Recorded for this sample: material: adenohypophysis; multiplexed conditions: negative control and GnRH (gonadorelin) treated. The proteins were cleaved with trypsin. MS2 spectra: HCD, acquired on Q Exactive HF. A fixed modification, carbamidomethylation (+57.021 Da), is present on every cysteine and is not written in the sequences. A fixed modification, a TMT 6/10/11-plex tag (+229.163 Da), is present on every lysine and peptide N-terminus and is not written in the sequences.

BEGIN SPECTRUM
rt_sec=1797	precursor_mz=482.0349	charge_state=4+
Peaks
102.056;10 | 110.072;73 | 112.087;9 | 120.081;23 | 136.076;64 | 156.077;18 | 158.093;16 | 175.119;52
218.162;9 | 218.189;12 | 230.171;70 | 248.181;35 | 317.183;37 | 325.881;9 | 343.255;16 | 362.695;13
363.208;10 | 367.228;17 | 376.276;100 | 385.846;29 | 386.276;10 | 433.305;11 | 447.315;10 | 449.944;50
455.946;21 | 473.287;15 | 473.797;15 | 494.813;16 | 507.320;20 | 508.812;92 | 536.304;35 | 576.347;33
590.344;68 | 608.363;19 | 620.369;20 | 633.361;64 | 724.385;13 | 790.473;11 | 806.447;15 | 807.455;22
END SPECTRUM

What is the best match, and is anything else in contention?
AKGETAYLPCK 0.99

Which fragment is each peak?
- y1, 376.276
- y2, 536.304
- y3, 633.361
- y3(2+), 317.183
- b5(2+), 473.287
- b6(2+), 508.812
- b7(2+), 590.344
- imm E, 102.056
- imm Y, 136.076
- whole tag, 230.171

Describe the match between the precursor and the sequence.
Theory gives m/z 482.0338; the error is then +2.3 ppm.

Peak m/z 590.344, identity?
Identity of m/z 590.344: b7(2+) - the first 7 residues (AKGETAY), charge 2+.

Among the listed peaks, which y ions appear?
y1, y2 and y3.